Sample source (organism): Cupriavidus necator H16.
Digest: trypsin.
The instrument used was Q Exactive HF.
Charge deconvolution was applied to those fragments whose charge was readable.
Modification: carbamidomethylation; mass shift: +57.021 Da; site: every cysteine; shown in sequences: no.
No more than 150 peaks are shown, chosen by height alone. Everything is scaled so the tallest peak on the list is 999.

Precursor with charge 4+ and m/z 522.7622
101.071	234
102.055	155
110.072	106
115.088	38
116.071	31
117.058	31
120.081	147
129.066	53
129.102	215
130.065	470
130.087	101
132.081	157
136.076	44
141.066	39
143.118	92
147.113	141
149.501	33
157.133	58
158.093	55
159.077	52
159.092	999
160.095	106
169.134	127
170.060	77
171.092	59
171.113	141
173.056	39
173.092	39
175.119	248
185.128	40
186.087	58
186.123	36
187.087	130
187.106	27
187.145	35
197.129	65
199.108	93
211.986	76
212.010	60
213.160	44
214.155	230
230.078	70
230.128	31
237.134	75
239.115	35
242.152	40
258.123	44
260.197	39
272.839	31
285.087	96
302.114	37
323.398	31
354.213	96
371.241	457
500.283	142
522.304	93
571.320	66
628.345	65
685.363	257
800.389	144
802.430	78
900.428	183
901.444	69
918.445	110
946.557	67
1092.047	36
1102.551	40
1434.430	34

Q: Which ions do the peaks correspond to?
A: y1+ +R = 175.119, y3+ +PV = 371.241, y3++ = 186.123, y4+ +E = 500.283, y5+ +A = 571.320, y6+ +G = 628.345, y7+ +G = 685.363, y8+ +D = 800.389, b2+ +VH = 237.134, b9+ = 918.445, y1-NH3+ = 158.093, y3-NH3+ = 354.213, b9-H2O+ = 900.428, int. GA-CO = 101.071, int. GA = 129.066, int. IA-CO = 157.133, int. PV-CO = 169.134, int. GD = 173.056, int. IA = 185.128, int. GGA = 186.087, int. PV = 197.129, int. GGD = 230.078, int. AW-CO = 230.128, int. HT = 239.115, int. AW = 258.123, int. WD = 302.114, imm. E = 102.055, imm. H = 110.072, imm. W = 159.092, imm. W 13C = 160.095

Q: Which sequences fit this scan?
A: VHTHGGDLTIAWDGGAEPVR, probability 99%

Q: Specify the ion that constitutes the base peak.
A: m/z 159.092 is labelled imm. W, which refers to the immonium ion of tryptophan.

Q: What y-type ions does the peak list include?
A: y1, y3, y4, y5, y6, y7 and y8.